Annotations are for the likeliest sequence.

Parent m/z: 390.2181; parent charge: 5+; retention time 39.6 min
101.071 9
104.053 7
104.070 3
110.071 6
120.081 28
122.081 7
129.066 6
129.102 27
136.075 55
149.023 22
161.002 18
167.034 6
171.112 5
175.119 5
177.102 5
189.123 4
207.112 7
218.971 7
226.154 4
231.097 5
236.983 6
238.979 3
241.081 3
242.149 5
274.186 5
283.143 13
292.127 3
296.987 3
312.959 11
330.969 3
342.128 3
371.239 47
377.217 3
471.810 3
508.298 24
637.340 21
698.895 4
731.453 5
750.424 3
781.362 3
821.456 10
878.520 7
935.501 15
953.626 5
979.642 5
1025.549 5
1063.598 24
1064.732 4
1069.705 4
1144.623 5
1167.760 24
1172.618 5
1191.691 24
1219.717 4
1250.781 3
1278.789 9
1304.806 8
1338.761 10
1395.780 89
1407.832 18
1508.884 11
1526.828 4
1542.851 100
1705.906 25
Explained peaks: 101.071: GA-CO internal; 110.071: immonium H; 120.081: immonium F; 129.066: GA internal; 136.075: immonium Y; 171.112: b2; 175.119: y1; 242.149: b3; 274.186: y2; 292.127: GAY internal; 371.239: y3; 508.298: y4; 637.340: y5; 750.424: y6; 821.456: y7; 935.501: y8; 1063.598: y9; 1191.691: y10; 1338.761: y11; 1395.780: y12; 1542.851: y13; 1705.906: y14
Sequence: IGAYFGFKKNAIEHPVR, 99%
Mods: none | Elemental formula: C92H139N25O22 | Calculated monoisotopic mass: 1946.0527 Da | Explained intensity: 63% | Cleavages seen: 15 of 16 | Order taken from the database: I1-G2

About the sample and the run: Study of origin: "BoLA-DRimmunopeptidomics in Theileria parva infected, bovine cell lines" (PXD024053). This one is from Bos taurus. The analysis was done without digesting the sample with a protease.